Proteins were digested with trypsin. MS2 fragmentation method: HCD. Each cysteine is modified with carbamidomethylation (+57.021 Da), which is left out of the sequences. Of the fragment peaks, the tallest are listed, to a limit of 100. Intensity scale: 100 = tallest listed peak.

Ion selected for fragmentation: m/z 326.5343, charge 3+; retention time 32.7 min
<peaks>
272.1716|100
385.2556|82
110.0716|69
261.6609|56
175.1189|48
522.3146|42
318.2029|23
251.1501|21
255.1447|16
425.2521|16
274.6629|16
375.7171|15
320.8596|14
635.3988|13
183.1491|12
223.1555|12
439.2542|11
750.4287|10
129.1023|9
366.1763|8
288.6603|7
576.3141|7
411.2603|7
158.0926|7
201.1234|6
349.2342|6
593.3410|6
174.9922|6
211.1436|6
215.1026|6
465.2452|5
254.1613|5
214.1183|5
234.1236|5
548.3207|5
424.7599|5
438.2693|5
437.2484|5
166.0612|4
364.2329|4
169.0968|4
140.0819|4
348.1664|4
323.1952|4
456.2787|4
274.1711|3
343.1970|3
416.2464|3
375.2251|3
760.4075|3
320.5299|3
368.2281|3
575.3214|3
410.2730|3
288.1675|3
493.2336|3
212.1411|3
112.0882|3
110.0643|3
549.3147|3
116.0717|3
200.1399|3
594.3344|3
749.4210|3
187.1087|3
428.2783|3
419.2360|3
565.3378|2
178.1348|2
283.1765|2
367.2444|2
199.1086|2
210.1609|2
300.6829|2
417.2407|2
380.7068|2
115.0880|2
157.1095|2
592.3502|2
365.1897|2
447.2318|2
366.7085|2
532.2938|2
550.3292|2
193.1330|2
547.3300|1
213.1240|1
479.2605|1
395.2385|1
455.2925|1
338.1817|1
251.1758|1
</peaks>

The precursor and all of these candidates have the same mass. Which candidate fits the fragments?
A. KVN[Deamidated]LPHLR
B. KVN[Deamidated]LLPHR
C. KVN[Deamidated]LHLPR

Pick C, KVN[Deamidated]LHLPR.

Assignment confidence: near certain
Labelled peaks: y1 (175.1189), y2 (272.1716), y3 (385.2556), y3++ (193.1330), y4 (522.3146), y4++ (261.6609), y5 (635.3988), y5++ (318.2029), y6 (750.4287), y6++ (375.7171), y7++ (425.2521), b3 (343.1970), b4 (456.2787), b5 (593.3410), y1-H2O (157.1095), y1-NH3 (158.0926), y2-H2O (254.1613), y2-NH3 (255.1447), y3-H2O (367.2444), y3-NH3 (368.2281), b2-H2O (210.1609), b2-NH3 (211.1436), b4-H2O (438.2693), b4-NH3 (439.2542), b5-NH3 (576.3141), b5-H2O++ (288.1675), b5-NH3++ (288.6603), prec-H2O+++ (320.5299), prec-NH3+++ (320.8596), internal VN[Deamidated]-CO (187.1087), internal VN[Deamidated] (215.1026), internal LH-CO (223.1555), internal LH (251.1501), internal LHL (364.2329), internal N[Deamidated]LH (366.1763), internal VN[Deamidated]LH (465.2452), internal N[Deamidated]LHL (479.2605), H immonium (110.0716), R-NH3 immonium (112.0882)